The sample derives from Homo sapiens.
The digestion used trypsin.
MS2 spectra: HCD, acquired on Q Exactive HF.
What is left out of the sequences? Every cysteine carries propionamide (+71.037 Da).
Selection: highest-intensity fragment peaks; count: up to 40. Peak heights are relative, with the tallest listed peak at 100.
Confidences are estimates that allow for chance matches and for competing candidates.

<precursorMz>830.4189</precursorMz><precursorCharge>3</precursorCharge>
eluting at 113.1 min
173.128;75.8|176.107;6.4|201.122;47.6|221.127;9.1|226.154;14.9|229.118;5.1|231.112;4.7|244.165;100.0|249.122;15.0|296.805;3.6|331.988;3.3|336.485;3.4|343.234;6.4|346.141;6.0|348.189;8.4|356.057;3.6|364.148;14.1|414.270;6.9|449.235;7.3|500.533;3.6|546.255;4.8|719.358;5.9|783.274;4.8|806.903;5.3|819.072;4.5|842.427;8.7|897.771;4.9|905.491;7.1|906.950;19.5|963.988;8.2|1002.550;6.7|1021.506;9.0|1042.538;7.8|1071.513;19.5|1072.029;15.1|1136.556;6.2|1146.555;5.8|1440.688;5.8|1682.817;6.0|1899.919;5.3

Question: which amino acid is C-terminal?
It is lysine (K).

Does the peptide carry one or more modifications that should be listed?
None.

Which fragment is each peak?
- 244.165: y2
- 173.128: a2
- 201.122: b2
- 1071.513: y19^2
- 906.950: y16^2
- 249.122: int(FT)
- 226.154: y2-H2O
- 364.148: int(FTD)
- 221.127: int(FT-CO)
- 842.427: y15^2
- 348.189: b3
- 1042.538: y9
- 449.235: b4
- 905.491: y8
- 414.270: y4
- 343.234: y3
- 1136.556: y20-NH3^2
- 346.141: int(FTD-H2O)
- 806.903: y14^2
- 229.118: int(DL)
- 546.255: b5-H2O
- 231.112: int(FT-H2O)

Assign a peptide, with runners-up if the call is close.
SLFTDLEAENDVLHCVAFAVPK 0.99

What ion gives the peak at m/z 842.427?
At m/z 842.427 the ion is y15^2, which denotes the last 15 residues (AENDVLHCVAFAVPK), charge 2+.

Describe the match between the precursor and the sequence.
Theoretical m/z = 830.4175, thus error = +1.6 ppm.